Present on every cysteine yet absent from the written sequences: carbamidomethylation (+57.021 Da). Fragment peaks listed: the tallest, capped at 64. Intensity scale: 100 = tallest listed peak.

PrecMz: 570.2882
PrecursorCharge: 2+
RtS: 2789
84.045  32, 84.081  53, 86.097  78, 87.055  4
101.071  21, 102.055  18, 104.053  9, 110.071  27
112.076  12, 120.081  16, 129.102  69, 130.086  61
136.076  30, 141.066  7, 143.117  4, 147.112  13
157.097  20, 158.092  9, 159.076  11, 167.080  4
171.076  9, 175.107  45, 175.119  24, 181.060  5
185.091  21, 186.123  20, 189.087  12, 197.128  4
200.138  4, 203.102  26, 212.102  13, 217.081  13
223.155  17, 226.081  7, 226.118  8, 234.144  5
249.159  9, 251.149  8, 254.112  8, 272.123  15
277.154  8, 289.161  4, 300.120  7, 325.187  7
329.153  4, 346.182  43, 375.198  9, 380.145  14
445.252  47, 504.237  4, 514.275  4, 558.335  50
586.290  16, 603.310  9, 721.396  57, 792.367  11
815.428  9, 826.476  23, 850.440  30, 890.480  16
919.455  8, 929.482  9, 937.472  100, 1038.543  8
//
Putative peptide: TTSEYLVGNR, 99%
Mods: none
Precursor error: -0.0 ppm
Share of listed intensity explained: 63%
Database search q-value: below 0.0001
Neutral mass: 1138.562 Da
Marked peaks:
* 937.472 = y8
* 86.097 = immonium L/I
* 129.102 = VG-CO internal
* 721.396 = y6
* 558.335 = y5
* 445.252 = y4
* 175.107 = a2
* 346.182 = y3
* 84.045 = immonium E-H2O
* 850.440 = y7
* 136.076 = immonium Y
* 203.102 = b2
* 175.119 = y1
* 185.091 = b2-H2O
* 157.097 = VG internal
* 102.055 = immonium E
* 272.123 = b3-H2O
* 380.145 = SEY internal
* 217.081 = SE internal
* 189.087 = TS internal
* 249.159 = YL-CO internal
* 171.076 = TS-H2O internal
* 158.092 = y1-NH3
* 919.455 = y8-H2O
* 277.154 = YL internal
* 289.161 = y2
* 329.153 = y3-NH3
* 87.055 = immonium N

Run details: Species sampled: Mytilus edulis. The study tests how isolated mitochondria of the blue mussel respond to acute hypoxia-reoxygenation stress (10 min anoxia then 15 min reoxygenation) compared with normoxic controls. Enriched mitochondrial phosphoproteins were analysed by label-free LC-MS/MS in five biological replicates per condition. Recorded for this sample: material: digestive gland mitochondria; extract: phosphoprotein enrichment; treatment: hypoxia-reoxygenation (10 min anoxia, 15 min reoxygenation). Digested with trypsin. The mass spectrometer was Q Exactive.